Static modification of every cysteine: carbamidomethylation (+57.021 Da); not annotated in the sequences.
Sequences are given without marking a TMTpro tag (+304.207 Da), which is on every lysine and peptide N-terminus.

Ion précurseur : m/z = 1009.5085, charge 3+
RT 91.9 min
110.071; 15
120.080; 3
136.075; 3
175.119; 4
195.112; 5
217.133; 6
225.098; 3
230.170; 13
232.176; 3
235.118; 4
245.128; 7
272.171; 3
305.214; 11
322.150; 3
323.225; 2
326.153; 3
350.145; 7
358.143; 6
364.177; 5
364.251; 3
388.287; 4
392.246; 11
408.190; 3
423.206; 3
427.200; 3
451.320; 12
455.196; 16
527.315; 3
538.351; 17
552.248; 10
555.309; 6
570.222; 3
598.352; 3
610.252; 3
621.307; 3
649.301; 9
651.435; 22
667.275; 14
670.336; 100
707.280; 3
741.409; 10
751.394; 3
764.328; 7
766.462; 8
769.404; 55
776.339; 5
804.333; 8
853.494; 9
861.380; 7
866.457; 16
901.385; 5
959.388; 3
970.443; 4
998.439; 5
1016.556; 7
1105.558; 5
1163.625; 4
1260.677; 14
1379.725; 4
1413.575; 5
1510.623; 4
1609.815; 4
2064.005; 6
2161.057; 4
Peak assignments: [(451.320, "y1 +K"), (538.351, "y2 +S"), (651.435, "y3 +I"), (766.462, "y4 +N[Deamidated]"), (853.494, "y5 +S"), (1016.556, "y6 +Y"), (1163.625, "y7 +F"), (1260.677, "y8 +P"), (1609.815, "y11 +PDH"), (2064.005, "y15"), (2161.057, "y16 +P"), (392.246, "b1 +S"), (555.309, "b2 +Y"), (670.336, "b3 +D"), (769.404, "b4 +V"), (866.457, "b5 +P"), (1379.725, "y9-H2O"), (751.394, "b4-H2O"), (364.251, "a1"), (527.315, "a2"), (741.409, "a4"), (195.112, "internal PP"), (217.133, "internal PF-CO"), (235.118, "internal HP"), (245.128, "internal PF"), (326.153, "internal PPM"), (350.145, "internal PDH"), (358.143, "internal PME"), (408.190, "internal PFY"), (423.206, "internal PPPM"), (455.196, "internal PPME"), (552.248, "internal PPPME"), (570.222, "internal PMEPD"), (610.252, "internal PFYSN[Deamidated]"), (649.301, "internal PPPPME"), (667.275, "internal PPMEPD"), (707.280, "internal PMEPDH"), (110.071, "imm(H)"), (120.080, "imm(F)"), (136.075, "imm(Y)"), (305.214, "intact tag")]
Candidate: SYDVPPPPMEPDHPFYSN[Deamidated]ISK (near certain)
Mods: deamidation on N18 | Elemental formula: C127[13C]14H206N26[15N]4O41S | Precursor error: +0.3 ppm | Bond coverage: 15 of 20 | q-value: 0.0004 | From protein: Phosphoglycerate mutase 1 (Pgam1, Q9DBJ1) | Organism: Mus musculus

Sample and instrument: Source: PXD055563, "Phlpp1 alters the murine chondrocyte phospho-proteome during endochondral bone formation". The sample was sourced from Mus musculus. Sample conditions: material: chondrocytes; extract: total protein (unenriched); fraction: 10. The digestion used trypsin. Acquisition instrument: Orbitrap Fusion Lumos.